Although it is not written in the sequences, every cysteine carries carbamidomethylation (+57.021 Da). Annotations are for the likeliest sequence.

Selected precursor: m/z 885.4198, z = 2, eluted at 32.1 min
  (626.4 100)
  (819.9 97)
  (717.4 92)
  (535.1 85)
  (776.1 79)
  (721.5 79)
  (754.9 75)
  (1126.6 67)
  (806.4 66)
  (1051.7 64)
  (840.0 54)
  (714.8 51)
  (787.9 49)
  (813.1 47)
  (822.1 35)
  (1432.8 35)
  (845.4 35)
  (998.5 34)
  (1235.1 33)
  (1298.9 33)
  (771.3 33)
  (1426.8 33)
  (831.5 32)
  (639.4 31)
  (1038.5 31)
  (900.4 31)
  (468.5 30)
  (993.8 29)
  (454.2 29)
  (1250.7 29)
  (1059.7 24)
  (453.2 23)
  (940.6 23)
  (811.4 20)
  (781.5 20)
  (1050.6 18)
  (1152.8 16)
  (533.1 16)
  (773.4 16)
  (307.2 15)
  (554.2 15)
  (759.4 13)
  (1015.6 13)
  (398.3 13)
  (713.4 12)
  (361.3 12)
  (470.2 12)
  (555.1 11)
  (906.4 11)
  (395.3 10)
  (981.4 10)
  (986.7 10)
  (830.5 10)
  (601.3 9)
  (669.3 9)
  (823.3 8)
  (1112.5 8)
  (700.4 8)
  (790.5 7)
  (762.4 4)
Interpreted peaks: 626.4 = y5, 773.4 = y6, 830.5 = y7, 1050.6 = y9, 1298.9 = y11, 1426.8 = y13, 940.6 = b10, 819.9 = b16²⁺, 669.3 = y12-H2O²⁺, 398.3 = b5-NH3, 454.2 = b6-H2O, 601.3 = b7-H2O, 759.4 = b9-H2O, 1126.6 = b12-H2O
Shortlist:
1. GASQAGM[+15.9949]TGYGM[+15.9949]PRQIL [0.99]
Modified residues: oxidation on M7 and oxidation on M12
Formula: C73H120N22O25S2
Mass error: +0.8 ppm
Bonds covered: 7 of 16
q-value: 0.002
Organism: Mus musculus
Order taken from the database: G1-Q4, A5-G6, M7-T8, G9-Y10, P13-I16

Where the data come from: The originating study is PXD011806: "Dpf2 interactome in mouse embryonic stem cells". In terms of species, the sample is from Mus musculus. The digest was prepared with trypsin. Fragmentation by CID; spectra measured on LTQ Orbitrap Velos. MS2 resolution: low (0.5 m/z tolerance).